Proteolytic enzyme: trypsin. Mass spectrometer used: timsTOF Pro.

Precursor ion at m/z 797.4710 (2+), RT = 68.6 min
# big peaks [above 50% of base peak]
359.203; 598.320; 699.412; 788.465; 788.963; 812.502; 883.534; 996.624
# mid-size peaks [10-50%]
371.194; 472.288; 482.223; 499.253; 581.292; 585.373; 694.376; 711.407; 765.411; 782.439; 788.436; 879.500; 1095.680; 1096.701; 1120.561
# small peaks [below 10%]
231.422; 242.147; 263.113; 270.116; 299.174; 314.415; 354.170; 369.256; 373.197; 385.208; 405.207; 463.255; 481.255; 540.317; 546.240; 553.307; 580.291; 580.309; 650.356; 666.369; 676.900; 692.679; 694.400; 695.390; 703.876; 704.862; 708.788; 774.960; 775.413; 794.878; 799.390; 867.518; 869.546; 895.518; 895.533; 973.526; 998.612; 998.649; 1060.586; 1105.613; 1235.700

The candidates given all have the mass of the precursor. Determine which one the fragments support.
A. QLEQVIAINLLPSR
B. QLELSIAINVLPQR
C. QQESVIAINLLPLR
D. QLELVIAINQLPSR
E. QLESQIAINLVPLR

QLEQVIAINLLPSR, labeled A. Matched fragment ions of the b and y series: 16 for A, 3 for B, 0 for C, 5 for D and 3 for E.

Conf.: confident
Interpreted peaks:
788.963 prec-17^2
788.465 prec-18^2
359.203 y(3)
883.534 y(8)
812.502 y(7)
996.624 y(9)
598.320 b(5)
699.412 y(6)
499.253 b(4)
472.288 y(4)
581.292 b(5)-17
371.194 b(3)
711.407 b(6)
482.223 b(4)-17
782.439 b(7)
585.373 y(5)
694.376 b(6)-17
765.411 b(7)-17
1095.680 y(10)
676.900 y(12)^2
580.309 b(5)-18
895.518 b(8)
354.170 b(3)-17
1105.613 b(10)-17
242.147 b(2)
299.174 internal AIN